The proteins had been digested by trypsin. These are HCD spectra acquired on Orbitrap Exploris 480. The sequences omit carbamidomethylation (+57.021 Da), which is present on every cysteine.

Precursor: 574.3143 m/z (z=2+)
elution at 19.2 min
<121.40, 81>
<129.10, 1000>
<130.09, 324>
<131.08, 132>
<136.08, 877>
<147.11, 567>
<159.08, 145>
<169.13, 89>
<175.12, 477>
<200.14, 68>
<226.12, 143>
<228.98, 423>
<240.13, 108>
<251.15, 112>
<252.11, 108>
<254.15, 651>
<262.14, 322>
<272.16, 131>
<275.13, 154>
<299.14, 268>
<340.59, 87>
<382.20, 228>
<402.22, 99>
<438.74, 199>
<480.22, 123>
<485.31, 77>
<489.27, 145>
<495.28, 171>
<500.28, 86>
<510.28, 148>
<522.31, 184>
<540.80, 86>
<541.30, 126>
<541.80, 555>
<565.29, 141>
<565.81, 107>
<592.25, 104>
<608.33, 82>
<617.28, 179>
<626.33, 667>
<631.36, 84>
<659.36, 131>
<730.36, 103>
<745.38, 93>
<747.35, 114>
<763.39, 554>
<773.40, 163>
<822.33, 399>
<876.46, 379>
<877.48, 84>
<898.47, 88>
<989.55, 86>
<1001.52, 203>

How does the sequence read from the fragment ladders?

Precursor m/z = 574.3143, charge = 2+, neutral mass = 1146.614 Da.

Starting from water plus a proton (19.018), the y series reads from the C-terminus:
y1 147.11: +128.09 = K
y2 262.14: +115.03 = D
y4 489.27: +227.13 = a gap that could be A + R, or L/I + N, or Q + V
y5 626.33: +137.06 = H
y6 763.39: +137.06 = H
y7 876.46: +113.07 = L/I
y8 989.55: +113.09 = L/I
Intact peptide (MH+) less the final y ion: 158.07 = a gap that could be A + S, or G + T

b series read N-terminus first; origin at a proton (1.007):
b2 159.08: +158.07 = a gap that could be A + S, or G + T
b3 272.16: +113.08 = L/I
b5 522.31: +250.15 = a gap that could be H + L/I
b6 659.36: +137.05 = H
b7 773.40: +114.04 = N
b9 1001.52: +228.12 = a gap that could be D + L/I, or E + V
Step from the last b ion to MH+ less water: 128.09 = K

b 773.40 plus y 262.14 differs from the neutral mass plus two protons by 113.09 = L/I

Result: (158.07 Da)LLHHNLDK, incomplete where a mass is shown. Read L as L or I.

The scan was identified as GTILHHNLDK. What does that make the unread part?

GT accounts for the 158.07 gap (calc. 158.069).
Calculated mass 1146.615 Da; observed 1146.614 Da.

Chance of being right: 99%
Fragment matches: 129.10: y1-H2O | 130.09: y1-NH3 | 131.08: a2 | 147.11: y1 | 159.08: b2 | 251.15: int(LH) | 252.11: int(HN) | 254.15: b3-H2O | 262.14: y2 | 272.16: b3 | 275.13: int(HH) | 382.20: y6++ | 438.74: y7++ | 480.22: int(HNLD) | 489.27: y4 | 495.28: y8++ | 522.31: b5 | 565.81: precursor-NH3++ | 626.33: y5 | 631.36: a6 | 659.36: b6 | 745.38: y6-H2O | 763.39: y6 | 773.40: b7 | 876.46: y7 | 989.55: y8 | 1001.52: b9